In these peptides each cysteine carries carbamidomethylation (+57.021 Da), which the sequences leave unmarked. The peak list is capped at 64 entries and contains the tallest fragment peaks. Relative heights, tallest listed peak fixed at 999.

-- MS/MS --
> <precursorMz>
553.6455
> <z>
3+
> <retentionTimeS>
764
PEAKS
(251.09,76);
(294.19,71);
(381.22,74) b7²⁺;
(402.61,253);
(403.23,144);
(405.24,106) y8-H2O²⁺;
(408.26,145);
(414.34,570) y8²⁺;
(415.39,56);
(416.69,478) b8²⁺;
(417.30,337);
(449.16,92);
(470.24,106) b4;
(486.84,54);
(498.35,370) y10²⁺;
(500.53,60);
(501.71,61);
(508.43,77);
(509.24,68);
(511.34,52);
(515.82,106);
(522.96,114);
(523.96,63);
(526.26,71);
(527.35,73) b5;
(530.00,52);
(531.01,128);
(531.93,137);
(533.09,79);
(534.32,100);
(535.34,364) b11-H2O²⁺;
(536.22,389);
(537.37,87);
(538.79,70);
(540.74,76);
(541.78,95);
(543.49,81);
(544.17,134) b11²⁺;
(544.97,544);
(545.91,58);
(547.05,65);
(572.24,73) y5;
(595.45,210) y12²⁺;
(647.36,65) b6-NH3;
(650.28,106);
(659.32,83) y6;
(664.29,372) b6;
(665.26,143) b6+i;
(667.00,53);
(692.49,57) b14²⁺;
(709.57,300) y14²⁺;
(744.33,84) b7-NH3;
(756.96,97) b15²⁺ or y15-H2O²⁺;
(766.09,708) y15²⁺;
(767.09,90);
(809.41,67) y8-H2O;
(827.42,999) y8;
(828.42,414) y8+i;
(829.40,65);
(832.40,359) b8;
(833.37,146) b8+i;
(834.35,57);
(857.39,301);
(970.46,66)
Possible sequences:
#1 KLLDGHPAPASPAKEK (0.99)
Modifications: none | Formula: C74H123N21O22 | Mass error: -0.3 ppm | Bonds covered: 10 of 15 | Taxon: Mus musculus | Measured neutral mass: 1657.915 Da

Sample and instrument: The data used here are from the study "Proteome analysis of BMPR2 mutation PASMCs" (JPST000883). Material from Mus musculus was analysed. Sample details: material: pulmonary artery smooth muscle cells; genotype: BMPR2 mutant, PERK conditional knockout; treatment: hypoxia. Protease for the digest: trypsin. The mass spectrometer was Orbitrap Fusion ETD. Low-resolution MS/MS; allow 0.5 m/z on fragment masses.